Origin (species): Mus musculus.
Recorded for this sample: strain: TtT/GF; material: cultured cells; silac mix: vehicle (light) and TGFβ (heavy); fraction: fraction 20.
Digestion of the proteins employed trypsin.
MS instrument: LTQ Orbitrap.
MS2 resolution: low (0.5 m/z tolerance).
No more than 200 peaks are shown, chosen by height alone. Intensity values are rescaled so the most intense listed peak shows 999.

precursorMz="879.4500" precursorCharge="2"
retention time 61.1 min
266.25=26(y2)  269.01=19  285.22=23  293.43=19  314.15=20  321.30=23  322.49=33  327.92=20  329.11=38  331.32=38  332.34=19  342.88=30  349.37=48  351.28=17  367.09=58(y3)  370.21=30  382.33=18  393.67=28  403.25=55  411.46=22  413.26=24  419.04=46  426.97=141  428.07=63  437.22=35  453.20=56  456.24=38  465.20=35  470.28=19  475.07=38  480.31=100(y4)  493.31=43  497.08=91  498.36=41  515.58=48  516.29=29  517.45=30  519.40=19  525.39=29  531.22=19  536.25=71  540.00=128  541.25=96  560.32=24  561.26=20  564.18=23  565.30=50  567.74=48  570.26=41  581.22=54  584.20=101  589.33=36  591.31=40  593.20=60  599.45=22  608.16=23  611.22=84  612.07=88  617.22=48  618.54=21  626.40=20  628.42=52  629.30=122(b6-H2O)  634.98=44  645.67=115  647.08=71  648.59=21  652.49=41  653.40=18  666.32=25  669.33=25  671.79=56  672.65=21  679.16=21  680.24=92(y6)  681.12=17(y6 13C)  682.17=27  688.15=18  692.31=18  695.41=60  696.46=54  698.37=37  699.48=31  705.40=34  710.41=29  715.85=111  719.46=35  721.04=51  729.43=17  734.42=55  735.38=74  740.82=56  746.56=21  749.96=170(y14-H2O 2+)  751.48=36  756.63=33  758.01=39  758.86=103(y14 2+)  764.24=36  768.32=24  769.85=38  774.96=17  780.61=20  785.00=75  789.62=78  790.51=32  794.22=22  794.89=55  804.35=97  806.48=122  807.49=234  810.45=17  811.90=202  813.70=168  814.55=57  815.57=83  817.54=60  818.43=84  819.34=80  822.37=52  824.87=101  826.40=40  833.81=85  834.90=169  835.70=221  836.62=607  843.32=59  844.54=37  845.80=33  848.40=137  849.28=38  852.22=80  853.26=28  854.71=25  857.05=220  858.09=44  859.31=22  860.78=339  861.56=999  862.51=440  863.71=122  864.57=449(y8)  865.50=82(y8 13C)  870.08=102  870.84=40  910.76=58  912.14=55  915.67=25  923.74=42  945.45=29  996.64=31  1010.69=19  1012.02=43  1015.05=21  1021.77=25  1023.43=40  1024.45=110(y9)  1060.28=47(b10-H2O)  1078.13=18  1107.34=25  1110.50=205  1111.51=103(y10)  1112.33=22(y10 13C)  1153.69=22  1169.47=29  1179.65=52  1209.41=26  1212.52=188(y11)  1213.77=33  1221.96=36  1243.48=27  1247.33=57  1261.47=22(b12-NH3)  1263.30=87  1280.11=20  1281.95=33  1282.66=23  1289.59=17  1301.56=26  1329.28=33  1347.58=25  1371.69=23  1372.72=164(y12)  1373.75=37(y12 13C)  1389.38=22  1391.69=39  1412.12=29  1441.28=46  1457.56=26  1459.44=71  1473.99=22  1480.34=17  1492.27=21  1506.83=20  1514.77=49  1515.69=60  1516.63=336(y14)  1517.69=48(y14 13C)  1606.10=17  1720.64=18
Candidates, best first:
* LQGSC(cam)TSC(cam)PSSIITLK(+6) (99%)
PTMs: carbamidomethylation on C5, carbamidomethylation on C8 and a heavy SILAC label on K16
Molecular formula: C66[13C]6H126N20O26S2
Error: +3.4 ppm
Share of listed intensity explained: 17%
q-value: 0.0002
Protein's organism: Mus musculus
Order not shown by the fragments: L1-Q2, G3-S4, P9-S10, S11-I12, L15-K16